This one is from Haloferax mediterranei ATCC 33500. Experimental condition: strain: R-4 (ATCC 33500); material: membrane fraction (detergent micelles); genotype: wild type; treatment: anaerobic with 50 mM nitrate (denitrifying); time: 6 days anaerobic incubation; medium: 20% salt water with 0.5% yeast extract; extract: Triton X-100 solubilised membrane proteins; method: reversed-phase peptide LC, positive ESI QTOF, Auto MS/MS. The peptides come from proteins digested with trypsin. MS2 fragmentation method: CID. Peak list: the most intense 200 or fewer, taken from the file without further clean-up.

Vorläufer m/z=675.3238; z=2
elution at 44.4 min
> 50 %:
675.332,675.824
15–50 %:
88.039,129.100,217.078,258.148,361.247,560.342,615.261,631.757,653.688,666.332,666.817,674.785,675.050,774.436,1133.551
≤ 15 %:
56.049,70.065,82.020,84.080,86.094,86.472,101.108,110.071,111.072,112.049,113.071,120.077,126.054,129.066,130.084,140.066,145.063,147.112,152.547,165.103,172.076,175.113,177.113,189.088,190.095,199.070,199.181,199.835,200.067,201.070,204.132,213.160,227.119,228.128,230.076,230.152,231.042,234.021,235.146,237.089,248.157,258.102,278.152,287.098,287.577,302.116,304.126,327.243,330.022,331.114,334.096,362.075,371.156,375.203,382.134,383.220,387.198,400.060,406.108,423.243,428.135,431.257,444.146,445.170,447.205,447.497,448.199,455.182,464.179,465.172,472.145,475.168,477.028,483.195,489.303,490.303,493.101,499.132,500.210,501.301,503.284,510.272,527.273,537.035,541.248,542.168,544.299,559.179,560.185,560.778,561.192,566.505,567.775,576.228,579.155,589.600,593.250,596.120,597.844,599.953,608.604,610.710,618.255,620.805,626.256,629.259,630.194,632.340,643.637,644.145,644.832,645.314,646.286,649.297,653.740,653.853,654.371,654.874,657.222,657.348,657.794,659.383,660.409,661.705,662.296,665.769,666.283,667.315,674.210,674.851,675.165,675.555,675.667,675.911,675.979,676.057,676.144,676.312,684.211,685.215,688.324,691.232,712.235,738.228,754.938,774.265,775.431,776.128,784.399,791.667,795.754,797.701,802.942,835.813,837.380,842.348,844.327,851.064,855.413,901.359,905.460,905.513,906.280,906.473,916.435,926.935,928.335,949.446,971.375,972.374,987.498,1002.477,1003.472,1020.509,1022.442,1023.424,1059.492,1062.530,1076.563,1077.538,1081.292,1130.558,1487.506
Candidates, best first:
- DTGGNMDVAQLTK [very high]
Mods: none | Explained intensity: 20% | Source protein: Acetamidase (HFX_1552, I3R4U9) | Position in protein: 165-177 | Species: Haloferax mediterranei | Order not fixed by the main ion series: D1-T2
Explained peaks:
- 84.080: immonium K-NH3
- 86.094: immonium L/I
- 88.039: a1
- 101.108: immonium K
- 130.084: y1-NH3
- 147.112: y1
- 189.088: a2
- 199.070: b2-H2O
- 217.078: b2
- 230.152: y2-H2O
- 248.157: y2
- 361.247: y3
- 428.135: b5-NH3
- 445.170: b5
- 489.303: y4
- 490.303: y4 M+1
- 510.272: y9++
- 559.179: b6-NH3
- 560.342: y5
- 666.817: p-NH3++
- 667.315: p-NH3++ M+1
- 691.232: b7
- 774.436: y7
- 844.327: b9-NH3
- 905.460: y8
- 971.375: b10-H2O
- 972.374: b10-H2O M+1
- 1002.477: y9-NH3
- 1003.472: y9-NH3 M+1
- 1133.551: y11